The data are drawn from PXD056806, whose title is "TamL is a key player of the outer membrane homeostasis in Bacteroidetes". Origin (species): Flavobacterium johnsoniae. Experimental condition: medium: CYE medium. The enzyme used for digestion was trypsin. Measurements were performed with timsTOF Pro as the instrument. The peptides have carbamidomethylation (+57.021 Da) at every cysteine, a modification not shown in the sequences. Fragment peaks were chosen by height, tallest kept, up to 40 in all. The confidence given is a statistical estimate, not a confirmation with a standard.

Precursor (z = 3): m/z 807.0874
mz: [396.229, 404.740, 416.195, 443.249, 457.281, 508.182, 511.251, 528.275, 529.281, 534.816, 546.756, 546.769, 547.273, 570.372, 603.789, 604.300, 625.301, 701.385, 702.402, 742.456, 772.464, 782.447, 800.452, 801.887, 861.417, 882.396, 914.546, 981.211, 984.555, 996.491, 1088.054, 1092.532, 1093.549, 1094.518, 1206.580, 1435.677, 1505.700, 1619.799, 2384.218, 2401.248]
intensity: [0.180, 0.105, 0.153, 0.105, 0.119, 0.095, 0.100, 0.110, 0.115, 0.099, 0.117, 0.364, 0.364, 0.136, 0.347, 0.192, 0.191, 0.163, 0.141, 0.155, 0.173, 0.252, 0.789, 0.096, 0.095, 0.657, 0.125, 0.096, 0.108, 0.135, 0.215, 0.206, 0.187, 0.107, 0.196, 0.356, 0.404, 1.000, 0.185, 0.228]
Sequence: LETPFLVIATQNPIEQEGTYR
Probability: 90%
Modifications: none
Formula: C109H171N27O35
Intensity explained: 59%
Species: Flavobacterium johnsoniae
Residues the ladder does not order: L1-L6, I8-A9, T10-Q11, P13-I14, E15-Q16, E17-R21
Fragment annotation:
625.301: y5
882.396: y7 +EQ
1092.532: y9 +PI
546.769: y9++
1206.580: y10 +N
603.789: y10++
1435.677: y12 +TQ
1619.799: y14 +IA
701.385: b6
800.452: b7 +V
801.887: y14-NH3++
782.447: b7-H2O
772.464: a7
457.281: int. PFLV
547.273: y9++ iso1